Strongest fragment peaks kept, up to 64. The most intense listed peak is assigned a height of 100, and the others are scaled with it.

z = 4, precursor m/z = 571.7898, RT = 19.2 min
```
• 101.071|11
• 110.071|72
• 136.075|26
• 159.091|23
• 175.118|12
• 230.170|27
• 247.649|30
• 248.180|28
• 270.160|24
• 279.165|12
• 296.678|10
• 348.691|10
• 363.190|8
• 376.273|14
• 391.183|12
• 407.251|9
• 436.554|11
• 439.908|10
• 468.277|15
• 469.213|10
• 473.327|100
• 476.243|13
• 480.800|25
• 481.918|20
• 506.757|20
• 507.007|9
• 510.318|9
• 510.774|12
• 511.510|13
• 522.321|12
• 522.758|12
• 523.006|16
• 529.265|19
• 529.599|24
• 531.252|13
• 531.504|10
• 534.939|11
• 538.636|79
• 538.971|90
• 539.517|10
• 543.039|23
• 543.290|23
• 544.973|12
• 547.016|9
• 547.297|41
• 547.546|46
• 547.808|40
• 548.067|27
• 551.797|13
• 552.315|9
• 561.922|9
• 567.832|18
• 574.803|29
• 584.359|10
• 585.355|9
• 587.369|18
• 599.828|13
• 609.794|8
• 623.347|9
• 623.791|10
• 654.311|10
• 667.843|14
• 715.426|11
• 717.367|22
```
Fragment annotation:
m/z 101.071: imm. Q
m/z 110.071: imm. H
m/z 159.091: imm. W
m/z 230.170: intact tag
m/z 296.678: b3-H3PO4++
m/z 376.273: y1
m/z 473.327: y2
m/z 510.774: b7-H3PO4++
m/z 547.297: precursor-H3PO4++++
m/z 547.546: precursor-H3PO4++++ 13C
m/z 561.922: b11+++
m/z 574.803: b8-H3PO4++
m/z 584.359: y3-NH3
m/z 623.791: b8++
m/z 667.843: b9-H3PO4++
m/z 715.426: y4
Call: [TMT6plex]-RHS[Phospho]GELEQWHNQPK[TMT6plex] - secure, 99%
PTMs: a TMT 6/10/11-plex tag on the N-terminus, phosphorylation on S3 and a TMT 6/10/11-plex tag on K14; Formula: C91[13C]8H153N28[15N]2O30P; Error: -0.6 ppm; Explained intensity: 33%; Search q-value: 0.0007; Organism: Danio rerio; Observed mass: 2283.130 Da; Stretches of unproven order: R1-Q8, W9-H10

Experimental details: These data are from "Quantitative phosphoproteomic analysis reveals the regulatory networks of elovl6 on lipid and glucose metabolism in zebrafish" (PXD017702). Origin (species): Danio rerio. Recorded for this sample: material: liver; extract: IMAC phosphopeptide enrichment; tmt mix: wild type and elovl6 knockout livers. Cleavage enzyme: trypsin. Spectra from Q Exactive Plus, fragmentation method HCD.